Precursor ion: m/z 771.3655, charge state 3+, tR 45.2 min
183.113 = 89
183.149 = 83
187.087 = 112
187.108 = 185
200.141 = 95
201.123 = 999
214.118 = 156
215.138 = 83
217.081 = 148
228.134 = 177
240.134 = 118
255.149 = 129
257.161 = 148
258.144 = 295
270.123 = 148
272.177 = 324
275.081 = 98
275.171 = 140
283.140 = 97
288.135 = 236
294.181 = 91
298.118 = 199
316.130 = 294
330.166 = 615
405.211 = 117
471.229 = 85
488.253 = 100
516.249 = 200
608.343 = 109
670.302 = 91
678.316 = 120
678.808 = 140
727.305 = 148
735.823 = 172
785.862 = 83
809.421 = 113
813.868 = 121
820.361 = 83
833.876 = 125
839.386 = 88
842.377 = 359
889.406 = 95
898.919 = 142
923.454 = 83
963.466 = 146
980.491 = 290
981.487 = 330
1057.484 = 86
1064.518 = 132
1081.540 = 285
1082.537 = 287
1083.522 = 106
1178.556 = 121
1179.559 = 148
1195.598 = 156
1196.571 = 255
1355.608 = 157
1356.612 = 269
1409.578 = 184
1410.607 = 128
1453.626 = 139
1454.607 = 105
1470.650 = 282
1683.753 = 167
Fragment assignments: 275.171 (y2), 813.868 (y14^2), 1683.753 (y15), 842.377 (y15^2), 898.919 (y16^2), 201.123 (b2), 330.166 (b3), 516.249 (b4), 257.161 (y2-H2O), 258.144 (y2-NH3), 833.876 (y15-NH3^2), 183.113 (b2-H2O), 228.134 (int IGG)
Peptide candidates: {"SLEWIGGINPNNDITNYNQK, carrying a sodium ion in place of a proton (+21.982 Da) at an undetermined site": "low, 40%"}

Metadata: Proteins were proteolysed with trypsin. Fragmentation: HCD; instrument: Q Exactive.